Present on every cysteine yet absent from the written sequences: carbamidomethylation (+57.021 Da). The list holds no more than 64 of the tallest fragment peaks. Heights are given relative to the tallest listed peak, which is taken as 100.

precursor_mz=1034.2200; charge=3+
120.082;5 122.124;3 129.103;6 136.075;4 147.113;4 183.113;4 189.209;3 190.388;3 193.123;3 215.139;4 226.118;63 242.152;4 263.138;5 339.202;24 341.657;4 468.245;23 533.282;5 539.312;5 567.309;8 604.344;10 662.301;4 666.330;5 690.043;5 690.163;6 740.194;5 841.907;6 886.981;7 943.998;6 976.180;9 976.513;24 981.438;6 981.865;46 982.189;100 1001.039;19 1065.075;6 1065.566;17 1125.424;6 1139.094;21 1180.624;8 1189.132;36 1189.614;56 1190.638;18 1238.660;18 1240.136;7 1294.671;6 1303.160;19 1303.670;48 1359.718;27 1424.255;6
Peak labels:
147.113,y1 +K
604.344,y6
886.981,y17(2+)
1001.039,y19(2+) +ID
1065.566,y20(2+) +E
1139.094,y21(2+) +F
1189.614,y22(2+) +T
1303.670,y24(2+) +EV
1424.255,y26(2+) +QI
982.189,y27(3+) +P
1180.624,y22-H2O(2+)
1294.671,y24-H2O(2+)
1240.136,b23-H2O(2+)
129.103,a2
339.202,internal PQI
468.245,internal PQIE
120.082,imm(F)
Top candidate: GVPQIEVTFEIDVN[+0.9840]GILRVTAEDKGTGNK (65%) or GVPQIEVTFEIDVNGILRVTAEDKGTGNK picked at isotope +1 (20%)
Protein: Endoplasmic reticulum chaperone BiP (HSPA5, P11021)
Location: 493-521

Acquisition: Biological source: Homo sapiens. Cleaved with trypsin. The peptide ions were fragmented by HCD.